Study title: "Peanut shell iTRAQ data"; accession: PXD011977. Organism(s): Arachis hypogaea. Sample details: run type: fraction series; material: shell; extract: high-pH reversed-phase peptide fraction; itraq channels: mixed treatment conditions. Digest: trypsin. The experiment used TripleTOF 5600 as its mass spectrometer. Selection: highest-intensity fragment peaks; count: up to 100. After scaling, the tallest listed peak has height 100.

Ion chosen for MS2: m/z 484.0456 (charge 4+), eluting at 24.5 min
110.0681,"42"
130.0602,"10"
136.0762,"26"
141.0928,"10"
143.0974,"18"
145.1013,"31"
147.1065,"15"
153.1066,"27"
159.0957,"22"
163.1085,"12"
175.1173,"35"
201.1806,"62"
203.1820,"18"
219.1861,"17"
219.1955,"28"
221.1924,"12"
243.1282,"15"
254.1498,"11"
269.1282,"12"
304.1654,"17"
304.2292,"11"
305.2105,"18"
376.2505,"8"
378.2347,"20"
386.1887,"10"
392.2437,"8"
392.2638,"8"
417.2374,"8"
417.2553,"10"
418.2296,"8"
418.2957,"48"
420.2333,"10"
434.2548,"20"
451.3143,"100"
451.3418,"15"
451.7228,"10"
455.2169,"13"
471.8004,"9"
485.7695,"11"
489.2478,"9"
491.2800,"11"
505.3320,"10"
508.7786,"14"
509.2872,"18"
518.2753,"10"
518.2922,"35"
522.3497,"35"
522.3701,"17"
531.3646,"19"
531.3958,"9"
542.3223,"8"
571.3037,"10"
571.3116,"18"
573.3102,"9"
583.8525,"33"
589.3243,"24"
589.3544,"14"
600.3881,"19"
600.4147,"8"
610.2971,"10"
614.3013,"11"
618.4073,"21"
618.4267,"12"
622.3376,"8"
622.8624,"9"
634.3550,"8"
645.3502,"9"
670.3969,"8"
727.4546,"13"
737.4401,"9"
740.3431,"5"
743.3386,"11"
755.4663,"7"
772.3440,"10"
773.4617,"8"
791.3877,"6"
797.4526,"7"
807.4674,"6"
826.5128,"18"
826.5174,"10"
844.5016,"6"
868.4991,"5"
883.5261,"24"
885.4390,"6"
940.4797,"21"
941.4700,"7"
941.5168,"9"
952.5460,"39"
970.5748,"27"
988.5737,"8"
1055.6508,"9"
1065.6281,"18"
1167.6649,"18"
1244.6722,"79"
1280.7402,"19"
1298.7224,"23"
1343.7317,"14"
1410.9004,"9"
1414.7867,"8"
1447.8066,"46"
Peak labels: {"110.0681": "immonium H", "305.2105": "intact tag", "378.2347": "b4²⁺", "417.2553": "y5-NH3²⁺", "418.2957": "b1", "451.3143": "y1", "505.3320": "y2-NH3", "522.3497": "y2", "542.3223": "b8²⁺", "600.3881": "b3-H2O", "618.4073": "b3", "755.4663": "b4", "826.5128": "b5", "883.5261": "b6", "952.5460": "b7-H2O", "1065.6281": "b8-H2O", "1298.7224": "b10"}
Likeliest peptide: [iTRAQ8plex]-LISHAGSLTNLAK[iTRAQ8plex] [99%]
Chemical formula: C72[13C]14H149N23[15N]2O24; Theoretical neutral mass: 1932.1618 Da; Error: -4.4 ppm; Intensity explained: 27%; Bond coverage: 9 of 12; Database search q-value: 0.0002; Neutral mass: 1932.153 Da